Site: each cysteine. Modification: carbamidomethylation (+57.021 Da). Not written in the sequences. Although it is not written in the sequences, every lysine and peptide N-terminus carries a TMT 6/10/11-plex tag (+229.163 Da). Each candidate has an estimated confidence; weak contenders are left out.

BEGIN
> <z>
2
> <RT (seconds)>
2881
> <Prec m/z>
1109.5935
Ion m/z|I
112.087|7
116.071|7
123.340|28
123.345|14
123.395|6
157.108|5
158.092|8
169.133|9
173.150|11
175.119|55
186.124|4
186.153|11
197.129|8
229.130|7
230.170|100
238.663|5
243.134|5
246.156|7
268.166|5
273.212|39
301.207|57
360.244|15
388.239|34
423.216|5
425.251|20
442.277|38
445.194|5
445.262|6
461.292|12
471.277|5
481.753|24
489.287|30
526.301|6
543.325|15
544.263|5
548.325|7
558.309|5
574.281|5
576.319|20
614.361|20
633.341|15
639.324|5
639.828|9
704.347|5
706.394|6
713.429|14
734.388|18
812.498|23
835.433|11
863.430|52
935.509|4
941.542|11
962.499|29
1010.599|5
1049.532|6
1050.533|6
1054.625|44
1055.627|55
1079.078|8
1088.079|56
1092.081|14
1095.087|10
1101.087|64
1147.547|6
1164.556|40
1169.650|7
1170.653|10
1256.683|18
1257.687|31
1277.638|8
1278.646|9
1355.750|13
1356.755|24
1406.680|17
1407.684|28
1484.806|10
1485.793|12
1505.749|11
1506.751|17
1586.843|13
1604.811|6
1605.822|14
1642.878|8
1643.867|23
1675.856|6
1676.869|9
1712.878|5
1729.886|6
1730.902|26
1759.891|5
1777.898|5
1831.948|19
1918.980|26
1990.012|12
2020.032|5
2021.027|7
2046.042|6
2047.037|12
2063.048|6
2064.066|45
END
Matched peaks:
ion	m/z
y1 +R	175.119
y2 +A	246.156
y4 +PV	442.277
y5 +T	543.325
y6 +A	614.361
y7 +V	713.429
y8 +V	812.498
y9 +E	941.542
y10 +L	1054.625
y11 +D	1169.650
y12 +S	1256.683
y13 +V	1355.750
y14 +E	1484.806
y16 +GT	1642.878
y17 +S	1729.886
b1 +A	301.207
b2 +S	388.239
b3 +T	489.287
b4 +S	576.319
b5 +G	633.341
b6 +T	734.388
b7 +E	863.430
b8 +V	962.499
b9 +S	1049.532
b10 +D	1164.556
b11 +L	1277.638
b12 +E	1406.680
b13 +V	1505.749
b14 +V	1604.811
b15 +A	1675.856
y1-H2O	157.108
y1-NH3	158.092
y2-NH3	229.130
y4-NH3	425.251
y5-NH3	526.301
y17-NH3	1712.878
b3-H2O	471.277
b4-H2O	558.309
a1	273.212
a2	360.244
a3	461.292
a4	548.325
a6	706.394
a7	835.433
precursor-NH3(2+)	1101.087
int PV-CO	169.133
int PV	197.129
int LE	243.134
int PVA	268.166
int SDLE	445.194
Imm-R-NH3	112.087
cleaved tag	230.170
b9 iso1	1050.533
y10 iso1	1055.627
b11 iso1	1278.646
b12 iso1	1407.684
b13 iso1	1506.751
b15 iso1	1676.869
Rank 1: ASTSGTEVSDLEVVATPVAR
How sure: almost certain, 99%
Other possibilities: none found
Modified residues: only the fixed ones; Mass error: +1.5 ppm; Explained intensity: 67%; Cleavages seen: 18 of 19; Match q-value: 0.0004; Protein: Mitochondrial ribosomal protein S30 (Mrps30, A0A8I6AUY4); Location: 24-43

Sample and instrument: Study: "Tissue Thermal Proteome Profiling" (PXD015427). Taxon: Rattus norvegicus. Protease used: trypsin. Instrument used: Q Exactive. Fragmentation used: HCD.